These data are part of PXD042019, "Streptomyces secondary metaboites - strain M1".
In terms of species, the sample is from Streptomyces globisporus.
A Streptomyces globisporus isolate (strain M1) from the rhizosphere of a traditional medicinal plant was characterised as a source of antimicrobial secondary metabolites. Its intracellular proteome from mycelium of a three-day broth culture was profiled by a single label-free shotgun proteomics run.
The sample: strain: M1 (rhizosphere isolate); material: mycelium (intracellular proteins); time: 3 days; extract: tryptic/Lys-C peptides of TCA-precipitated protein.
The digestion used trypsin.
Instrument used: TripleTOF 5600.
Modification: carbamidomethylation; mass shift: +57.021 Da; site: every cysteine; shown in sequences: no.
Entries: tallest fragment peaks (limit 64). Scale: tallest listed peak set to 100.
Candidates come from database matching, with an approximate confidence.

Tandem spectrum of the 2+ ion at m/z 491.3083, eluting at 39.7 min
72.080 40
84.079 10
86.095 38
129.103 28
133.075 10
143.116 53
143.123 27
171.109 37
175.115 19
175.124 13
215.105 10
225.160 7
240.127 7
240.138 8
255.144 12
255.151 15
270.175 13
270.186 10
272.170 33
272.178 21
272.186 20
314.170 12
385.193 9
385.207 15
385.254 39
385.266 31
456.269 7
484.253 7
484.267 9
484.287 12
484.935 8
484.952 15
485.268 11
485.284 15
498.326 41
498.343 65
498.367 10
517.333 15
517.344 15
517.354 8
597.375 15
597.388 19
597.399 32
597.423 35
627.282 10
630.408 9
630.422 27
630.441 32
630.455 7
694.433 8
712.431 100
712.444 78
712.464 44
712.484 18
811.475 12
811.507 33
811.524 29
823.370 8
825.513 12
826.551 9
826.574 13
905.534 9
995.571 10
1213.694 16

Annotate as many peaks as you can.
72.080 is imm. V | 86.095 is imm. L/I | 143.116 is a2 | 255.144 is y2-NH3 | 270.186 is b3 | 272.170 is y2 | 314.170 is VDV internal | 385.207 is b4 | 385.254 is y3 | 484.267 is b5 | 498.343 is y4 | 597.399 is y5 | 694.433 is y6-H2O | 712.431 is y6 | 811.507 is y7

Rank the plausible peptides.
- GLVDVLIPR 99%

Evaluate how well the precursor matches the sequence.
Error +0.2 ppm vs. calculated m/z 491.3082.

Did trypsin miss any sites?
No.

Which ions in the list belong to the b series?
b3, b4 and b5.